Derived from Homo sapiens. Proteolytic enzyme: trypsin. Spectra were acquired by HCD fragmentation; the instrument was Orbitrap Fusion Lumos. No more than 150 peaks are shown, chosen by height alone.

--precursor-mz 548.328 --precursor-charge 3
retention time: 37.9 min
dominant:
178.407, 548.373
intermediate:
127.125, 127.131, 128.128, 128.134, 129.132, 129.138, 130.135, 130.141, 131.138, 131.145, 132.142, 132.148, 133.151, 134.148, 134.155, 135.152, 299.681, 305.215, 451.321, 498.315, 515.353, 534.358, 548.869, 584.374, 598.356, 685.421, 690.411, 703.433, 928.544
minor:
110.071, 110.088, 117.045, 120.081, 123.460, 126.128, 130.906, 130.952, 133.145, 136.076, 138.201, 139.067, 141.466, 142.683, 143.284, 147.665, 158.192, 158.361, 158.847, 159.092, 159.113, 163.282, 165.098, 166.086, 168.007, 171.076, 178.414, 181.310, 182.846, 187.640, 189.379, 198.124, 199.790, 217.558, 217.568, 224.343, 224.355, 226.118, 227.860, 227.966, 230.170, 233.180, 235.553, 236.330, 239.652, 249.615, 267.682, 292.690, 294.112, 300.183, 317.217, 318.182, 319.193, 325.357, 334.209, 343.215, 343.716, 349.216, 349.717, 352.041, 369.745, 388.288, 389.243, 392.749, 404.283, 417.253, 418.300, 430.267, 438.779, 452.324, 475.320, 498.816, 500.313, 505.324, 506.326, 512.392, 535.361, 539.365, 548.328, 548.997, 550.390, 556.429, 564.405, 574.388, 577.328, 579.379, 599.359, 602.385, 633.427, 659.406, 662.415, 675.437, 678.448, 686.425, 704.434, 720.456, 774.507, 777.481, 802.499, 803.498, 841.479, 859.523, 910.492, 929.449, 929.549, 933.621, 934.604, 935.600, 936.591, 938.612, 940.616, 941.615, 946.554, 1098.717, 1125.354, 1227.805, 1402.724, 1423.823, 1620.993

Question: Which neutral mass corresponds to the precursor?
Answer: The expression (m/z − 1.00728) × 3 evaluates to 1641.962 Da.

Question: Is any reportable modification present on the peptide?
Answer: Yes: a TMTpro tag on the N-terminus, oxidation on M9 and a TMTpro tag on K10.

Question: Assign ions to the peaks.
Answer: 451.321 -> y1 +K[+304.2071], 598.356 -> y2 +M[+15.9949], 299.681 -> y2^2, 349.216 -> y3^2 +V, 841.479 -> y5 +GS, 515.353 -> b2 +[+304.2071]-PL, 602.385 -> b3 +S, 703.433 -> b4 +T, 802.499 -> b5 +V, 859.523 -> b6 +G, 946.554 -> b7 +S, 534.358 -> y2-CH4SO, 267.682 -> y2-CH4SO^2, 633.427 -> y3-CH4SO, 317.217 -> y3-CH4SO^2, 720.456 -> y4-CH4SO, 777.481 -> y5-CH4SO, 584.374 -> b3-H2O, 685.421 -> b4-H2O, 928.544 -> b7-H2O, 574.388 -> a3, 675.437 -> a4, 774.507 -> a5, 548.328 -> p^3, 305.215 -> tag ion, 126.128 -> reporter ion, 127.125 -> reporter ion, 127.131 -> reporter ion, 128.128 -> reporter ion, 128.134 -> reporter ion, 129.132 -> reporter ion, 129.138 -> reporter ion, 130.135 -> reporter ion, 130.141 -> reporter ion, 131.138 -> reporter ion, 131.145 -> reporter ion, 132.142 -> reporter ion, 132.148 -> reporter ion, 133.145 -> reporter ion, 133.151 -> reporter ion, 134.148 -> reporter ion, 134.155 -> reporter ion, 135.152 -> reporter ion, 300.183 -> y2^2 isotope, 452.324 -> y1 isotope, 535.361 -> y2-CH4SO isotope, 599.359 -> y2 isotope, 686.425 -> b4-H2O isotope, 704.434 -> b4 isotope, 803.498 -> b5 isotope, 929.549 -> b7-H2O isotope

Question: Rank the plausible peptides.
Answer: [+304.2071]-PLSTVGSVM[+15.9949]K[+304.2071]
How sure: confident, 99%